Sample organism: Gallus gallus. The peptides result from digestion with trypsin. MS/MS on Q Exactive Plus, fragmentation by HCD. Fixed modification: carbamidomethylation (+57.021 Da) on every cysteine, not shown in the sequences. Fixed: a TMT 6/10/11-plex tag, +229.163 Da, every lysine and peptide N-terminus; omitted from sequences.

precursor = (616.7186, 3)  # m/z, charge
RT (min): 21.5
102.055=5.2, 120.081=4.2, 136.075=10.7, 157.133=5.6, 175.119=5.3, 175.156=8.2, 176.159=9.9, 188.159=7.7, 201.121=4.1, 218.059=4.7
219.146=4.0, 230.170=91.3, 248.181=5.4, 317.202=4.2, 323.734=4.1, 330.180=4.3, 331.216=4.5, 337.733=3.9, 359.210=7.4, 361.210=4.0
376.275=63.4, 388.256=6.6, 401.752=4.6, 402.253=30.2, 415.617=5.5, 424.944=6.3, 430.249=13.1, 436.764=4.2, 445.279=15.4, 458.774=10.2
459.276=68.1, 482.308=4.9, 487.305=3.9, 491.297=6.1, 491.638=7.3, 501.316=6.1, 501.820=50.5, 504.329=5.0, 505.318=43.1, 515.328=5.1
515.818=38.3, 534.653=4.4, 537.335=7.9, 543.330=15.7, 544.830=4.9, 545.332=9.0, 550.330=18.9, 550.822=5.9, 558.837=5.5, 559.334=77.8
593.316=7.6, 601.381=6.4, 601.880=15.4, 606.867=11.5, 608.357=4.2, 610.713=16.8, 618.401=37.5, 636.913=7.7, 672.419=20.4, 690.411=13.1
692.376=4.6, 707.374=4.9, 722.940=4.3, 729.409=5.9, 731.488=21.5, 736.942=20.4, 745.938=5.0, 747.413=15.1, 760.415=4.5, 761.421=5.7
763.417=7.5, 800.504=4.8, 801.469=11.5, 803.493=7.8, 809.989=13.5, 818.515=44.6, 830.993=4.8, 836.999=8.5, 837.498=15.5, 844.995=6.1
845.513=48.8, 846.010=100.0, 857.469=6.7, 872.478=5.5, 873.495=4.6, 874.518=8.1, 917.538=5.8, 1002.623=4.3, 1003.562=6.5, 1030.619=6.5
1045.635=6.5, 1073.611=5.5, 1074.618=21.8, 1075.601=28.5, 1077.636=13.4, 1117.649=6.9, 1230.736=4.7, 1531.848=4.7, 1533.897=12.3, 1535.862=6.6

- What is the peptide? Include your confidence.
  {"SKENISLLEK": 0.99}

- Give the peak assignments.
  - y1, 376.275
- y2, 505.318
- y3, 618.401
- y4, 731.488
- y5, 818.515
- y7, 1045.635
- b1, 317.202
- b2^2, 337.733
- b3, 803.493
- b3^2, 402.253
- b4, 917.538
- b4^2, 459.276
- b5, 1030.619
- b5^2, 515.818
- b6, 1117.649
- b6^2, 559.334
- b7, 1230.736
- b8^2, 672.419
- b9^2, 736.942
- y2-H2O, 487.305
- y3-NH3, 601.381
- y5-H2O, 800.504
- b6-H2O^2, 550.330
- b6-NH3^2, 550.822
- b7-H2O^2, 606.867
- prec-H2O^3, 610.713
- int IS, 201.121
- immonium E, 102.055
- intact tag, 230.170
Likely interfering peptide: FSEVASQYSEDK, charge 3, m/z 616.65; its peaks: b3 593.316, b4 692.376, y4 707.374, b5 763.417